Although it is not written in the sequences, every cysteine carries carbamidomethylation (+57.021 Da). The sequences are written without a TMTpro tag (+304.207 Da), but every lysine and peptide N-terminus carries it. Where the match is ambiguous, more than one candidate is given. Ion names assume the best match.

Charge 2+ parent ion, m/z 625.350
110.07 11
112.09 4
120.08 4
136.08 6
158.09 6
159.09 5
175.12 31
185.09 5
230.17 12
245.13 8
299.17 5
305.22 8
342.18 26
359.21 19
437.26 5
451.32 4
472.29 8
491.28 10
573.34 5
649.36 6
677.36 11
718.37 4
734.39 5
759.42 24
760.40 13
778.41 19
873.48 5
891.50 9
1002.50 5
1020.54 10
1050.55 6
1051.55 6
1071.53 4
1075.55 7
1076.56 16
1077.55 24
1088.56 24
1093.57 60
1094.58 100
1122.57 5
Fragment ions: 112.09 immonium R-NH3; 158.09 y1-NH3; 159.09 immonium W; 175.12 y1; 245.13 y2-NH3; 305.22 intact tag; 342.18 y3-NH3; 359.21 y3; 472.29 y4; 491.28 b2; 573.34 y5; 649.36 a3; 677.36 b3; 759.42 y6; 760.40 b4-H2O; 778.41 b4; 873.48 b5-H2O; 891.50 b5
Candidate peptides:
- GEWTLPSR (prob. 99%)
Modifications: only the fixed ones | Molecular formula: C50[13C]7H89N13[15N]2O16 | Calculated mass: 1248.6787 Da | Share of listed intensity explained: 40% | Cleavages seen: 5 of 7 | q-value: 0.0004 | Neutral mass: 1248.685 Da | Stretches of unproven order: G1-E2, P6-S7

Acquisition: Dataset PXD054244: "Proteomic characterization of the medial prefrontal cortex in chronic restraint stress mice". The sample is from Mus musculus. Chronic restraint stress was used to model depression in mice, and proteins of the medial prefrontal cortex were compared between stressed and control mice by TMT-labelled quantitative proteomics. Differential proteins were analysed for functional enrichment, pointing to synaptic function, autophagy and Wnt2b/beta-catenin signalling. Experimental condition: material: medial prefrontal cortex. The proteins underwent trypsin digestion. The instrument was Orbitrap Fusion Lumos.